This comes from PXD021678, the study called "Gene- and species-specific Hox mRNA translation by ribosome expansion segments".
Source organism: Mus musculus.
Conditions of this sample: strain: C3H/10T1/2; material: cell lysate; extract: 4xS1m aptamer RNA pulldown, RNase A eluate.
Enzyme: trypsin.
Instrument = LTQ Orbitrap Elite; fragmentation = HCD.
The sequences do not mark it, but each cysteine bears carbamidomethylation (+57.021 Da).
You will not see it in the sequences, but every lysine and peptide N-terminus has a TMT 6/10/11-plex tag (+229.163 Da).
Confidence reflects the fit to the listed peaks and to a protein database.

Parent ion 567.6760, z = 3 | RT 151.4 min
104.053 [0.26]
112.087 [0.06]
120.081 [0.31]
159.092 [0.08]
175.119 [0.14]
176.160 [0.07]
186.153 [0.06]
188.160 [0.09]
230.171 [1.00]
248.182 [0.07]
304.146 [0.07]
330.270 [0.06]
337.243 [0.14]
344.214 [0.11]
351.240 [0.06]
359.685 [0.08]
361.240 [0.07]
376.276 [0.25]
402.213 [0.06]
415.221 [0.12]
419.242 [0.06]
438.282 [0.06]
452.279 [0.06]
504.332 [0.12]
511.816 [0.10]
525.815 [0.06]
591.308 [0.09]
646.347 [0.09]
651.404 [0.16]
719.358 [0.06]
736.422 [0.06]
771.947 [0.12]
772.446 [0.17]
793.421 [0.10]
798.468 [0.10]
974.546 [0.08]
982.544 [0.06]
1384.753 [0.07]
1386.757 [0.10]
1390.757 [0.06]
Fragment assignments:
immonium F	120.081
immonium W	159.092
whole tag	230.171
b1	344.214
b2++	351.240
y1	376.276
b3++	452.279
y2	504.332
b4++	525.815
y3	651.404
y4	798.468
Proposed peptide: NKW(ox)FFQK, 90%
Calculated mass: 1700.0018 Da
Mass error: +2.5 ppm
Share of listed intensity explained: 47%
From protein: Large ribosomal subunit protein eL27 (Rpl27, P61358)
Taxon: Mus musculus
Neutral mass: 1700.006 Da
Order not fixed by the main ion series: none